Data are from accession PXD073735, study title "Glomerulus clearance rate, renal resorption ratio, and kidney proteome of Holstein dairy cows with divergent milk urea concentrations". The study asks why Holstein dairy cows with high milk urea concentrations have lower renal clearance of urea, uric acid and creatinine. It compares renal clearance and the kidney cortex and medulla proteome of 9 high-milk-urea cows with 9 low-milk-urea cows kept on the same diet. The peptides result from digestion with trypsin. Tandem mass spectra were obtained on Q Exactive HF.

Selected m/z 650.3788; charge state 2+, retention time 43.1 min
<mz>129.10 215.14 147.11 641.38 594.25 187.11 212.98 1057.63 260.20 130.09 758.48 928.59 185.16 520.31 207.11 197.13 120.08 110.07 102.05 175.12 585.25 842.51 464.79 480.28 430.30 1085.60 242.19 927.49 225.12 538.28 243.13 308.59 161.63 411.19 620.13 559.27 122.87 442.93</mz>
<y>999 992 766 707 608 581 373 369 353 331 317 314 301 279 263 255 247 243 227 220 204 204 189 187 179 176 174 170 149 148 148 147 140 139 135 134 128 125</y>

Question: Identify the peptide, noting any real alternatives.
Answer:
1. EIEGLKQELIK | very strong

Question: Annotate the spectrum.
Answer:
102.05  a1
129.10  y1-H2O
130.09  y1-NH3
147.11  y1
215.14  a2
225.12  b2-H2O
242.19  y2-H2O
243.13  b2
260.20  y2
411.19  b4-H2O
464.79  y8++
520.31  y9-H2O++
641.38  parent-H2O++
758.48  y6
927.49  b8
928.59  y8
1057.63  y9

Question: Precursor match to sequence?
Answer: The m/z calculates to 650.3796, so the error is -1.2 ppm.

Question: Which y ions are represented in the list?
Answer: y1, y2, y6, y8 and y9.

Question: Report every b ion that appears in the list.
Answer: b2 and b8.

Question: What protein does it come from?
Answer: Aminoacyl tRNA synthetase complex interacting multifunctional protein 1 (AIMP1, Q3ZBX5), residues 67 to 77.